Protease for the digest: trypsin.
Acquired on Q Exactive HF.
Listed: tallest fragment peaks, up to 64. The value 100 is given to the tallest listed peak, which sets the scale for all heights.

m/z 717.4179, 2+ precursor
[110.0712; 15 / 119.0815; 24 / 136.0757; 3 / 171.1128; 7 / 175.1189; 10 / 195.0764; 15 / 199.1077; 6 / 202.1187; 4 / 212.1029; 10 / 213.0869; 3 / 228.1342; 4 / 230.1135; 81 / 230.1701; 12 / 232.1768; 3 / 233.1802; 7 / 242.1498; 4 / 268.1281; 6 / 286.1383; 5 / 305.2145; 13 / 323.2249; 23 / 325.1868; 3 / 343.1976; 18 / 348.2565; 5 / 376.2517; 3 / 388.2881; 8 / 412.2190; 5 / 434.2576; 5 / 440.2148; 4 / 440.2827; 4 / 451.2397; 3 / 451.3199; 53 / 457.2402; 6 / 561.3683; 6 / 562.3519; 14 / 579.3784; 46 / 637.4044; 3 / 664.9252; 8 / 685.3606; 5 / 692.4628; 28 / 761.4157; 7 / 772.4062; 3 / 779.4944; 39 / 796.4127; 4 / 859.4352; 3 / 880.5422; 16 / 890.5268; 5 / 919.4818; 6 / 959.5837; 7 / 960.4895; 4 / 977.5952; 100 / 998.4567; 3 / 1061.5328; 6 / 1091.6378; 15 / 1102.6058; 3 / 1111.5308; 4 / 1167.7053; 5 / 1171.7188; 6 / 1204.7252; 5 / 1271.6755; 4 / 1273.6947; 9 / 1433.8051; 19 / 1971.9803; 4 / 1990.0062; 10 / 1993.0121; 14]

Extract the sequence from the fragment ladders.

The precursor at m/z 717.4179, charge 2+, has a neutral mass of 1432.821 Da.

Start at 19.018 (water plus a proton) and follow the y series from the C-terminus:
y1 451.3199: +432.3021 = K(+304.21)
y2 579.3784: +128.0585 = Q
y3 692.4628: +113.0844 = L/I
y4 779.4944: +87.0316 = S
y5 880.5422: +101.0478 = T
y6 977.5952: +97.0530 = P
y7 1091.6378: +114.0426 = N
y8 1204.7252: +113.0874 = L/I
From the last y ion to the intact peptide (MH+): 229.10 = a gap, perhaps Q + T

Start at 1.007 (a proton) and follow the b series from the N-terminus:
b2 230.1135: +229.1062 = a gap, perhaps Q + T
b3 343.1976: +113.0841 = L/I
b4 457.2402: +114.0426 = N

Sequence with mass gaps: [229.1062]LNPTSLQK[+304.2071]. L stands for leucine or isoleucine, which have the same mass.

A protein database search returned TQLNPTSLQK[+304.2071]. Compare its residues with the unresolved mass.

- TQ: calculated 229.106, observed 229.1062
Peptide mass: 1432.821 Da (calculated).

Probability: 0.99
Interpreted peaks: int. PT-CO = 171.1128 | int. PT = 199.1077 | a2 = 202.1187 | b2-H2O = 212.1029 | b2-NH3 = 213.0869 | int. LN = 228.1342 | b2 = 230.1135 | int. QL = 242.1498 | int. PTS-H2O = 268.1281 | int. PTS = 286.1383 | cleaved tag = 305.2145 | b3-H2O = 325.1868 | b3 = 343.1976 | b4-NH3 = 440.2148 | y1 = 451.3199 | b4 = 457.2402 | y2-H2O = 561.3683 | y2-NH3 = 562.3519 | y2 = 579.3784 | y3 = 692.4628 | y4 = 779.4944 | y5 = 880.5422 | y6-H2O = 959.5837 | y6 = 977.5952 | y7 = 1091.6378 | y8 = 1204.7252